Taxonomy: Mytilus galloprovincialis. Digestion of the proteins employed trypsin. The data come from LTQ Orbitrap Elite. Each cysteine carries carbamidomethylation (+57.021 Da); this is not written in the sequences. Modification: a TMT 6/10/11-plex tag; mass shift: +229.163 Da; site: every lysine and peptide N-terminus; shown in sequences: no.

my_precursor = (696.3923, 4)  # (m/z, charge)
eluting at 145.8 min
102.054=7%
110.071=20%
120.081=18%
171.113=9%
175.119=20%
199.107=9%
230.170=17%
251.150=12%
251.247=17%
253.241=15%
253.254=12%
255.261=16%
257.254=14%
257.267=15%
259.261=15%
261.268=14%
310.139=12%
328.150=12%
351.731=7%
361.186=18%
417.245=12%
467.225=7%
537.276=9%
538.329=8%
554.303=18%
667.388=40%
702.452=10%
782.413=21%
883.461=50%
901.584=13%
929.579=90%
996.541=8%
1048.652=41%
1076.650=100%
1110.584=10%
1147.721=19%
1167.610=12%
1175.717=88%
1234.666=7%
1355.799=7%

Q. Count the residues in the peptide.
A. The peptide is 20 residues long.

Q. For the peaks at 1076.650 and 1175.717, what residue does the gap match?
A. The gap is 99.067, which matches valine (V), residue mass 99.068.

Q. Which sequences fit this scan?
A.
- KDVQFVPTELGNITDLHLER (99%)

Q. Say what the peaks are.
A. 102.054 imm. E, 110.071 imm. H, 120.081 imm. F, 171.113 internal LG, 175.119 y1, 199.107 internal PT, 230.170 intact tag, 251.150 internal LH, 310.139 internal PTE-H2O, 328.150 internal PTE, 351.731 b2++, 417.245 y3, 467.225 internal TDLH, 537.276 y4-NH3, 554.303 y4, 667.388 y5, 702.452 b2, 782.413 y6, 883.461 y7, 901.584 a4, 929.579 b4, 996.541 y8, 1048.652 a5, 1076.650 b5, 1110.584 y9, 1147.721 a6, 1167.610 y10, 1175.717 b6, 1355.799 b8-H2O

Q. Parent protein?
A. Transmembrane protein 143 (MGAL_10B009482, A0A8B6FQ82), residues 430 to 449.

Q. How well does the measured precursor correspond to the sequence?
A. The mass error is -1.1 ppm, as the calculated m/z is 696.3930.

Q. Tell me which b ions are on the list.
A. b2, b4, b5 and b6.

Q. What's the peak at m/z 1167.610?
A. The peak at m/z 1167.610 comes from y10, that is, the last 10 residues (GNITDLHLER), charge 1+.